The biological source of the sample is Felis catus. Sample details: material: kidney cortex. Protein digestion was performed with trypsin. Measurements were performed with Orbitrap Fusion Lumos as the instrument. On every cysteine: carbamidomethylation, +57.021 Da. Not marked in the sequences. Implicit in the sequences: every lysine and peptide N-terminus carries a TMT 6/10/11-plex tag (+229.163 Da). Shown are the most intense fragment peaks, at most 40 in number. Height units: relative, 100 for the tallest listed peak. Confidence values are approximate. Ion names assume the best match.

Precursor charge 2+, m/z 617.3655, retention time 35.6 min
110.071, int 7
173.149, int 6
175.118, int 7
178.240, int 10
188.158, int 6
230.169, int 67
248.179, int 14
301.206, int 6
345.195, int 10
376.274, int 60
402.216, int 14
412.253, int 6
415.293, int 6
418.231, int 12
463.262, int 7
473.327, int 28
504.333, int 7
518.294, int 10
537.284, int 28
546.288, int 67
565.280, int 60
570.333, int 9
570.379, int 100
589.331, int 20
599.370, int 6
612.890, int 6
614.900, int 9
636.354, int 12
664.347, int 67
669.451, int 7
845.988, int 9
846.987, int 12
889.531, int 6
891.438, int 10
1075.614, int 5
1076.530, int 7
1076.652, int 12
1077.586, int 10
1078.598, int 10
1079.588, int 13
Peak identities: 230.17 tag ion, 345.20 b1, 376.27 y1, 402.22 b2, 473.33 y2, 537.28 a3, 565.28 b3, 570.38 y3, 636.35 a4, 664.35 b4, 669.45 y4, 889.53 y6
Rank 1: DGYVPPK - 0.99
Mods: only the fixed ones | Molecular formula: C52[13C]8H94N10[15N]2O15 | Monoisotopic mass: 1232.7171 Da | Precursor error: -0.5 ppm | Share of listed intensity explained: 60% | Bond coverage: 6 of 6 | From protein: Coronin (CORO1A, A0ABI7ZW73) | Position in protein: 394-400 | Neutral mass: 1232.716 Da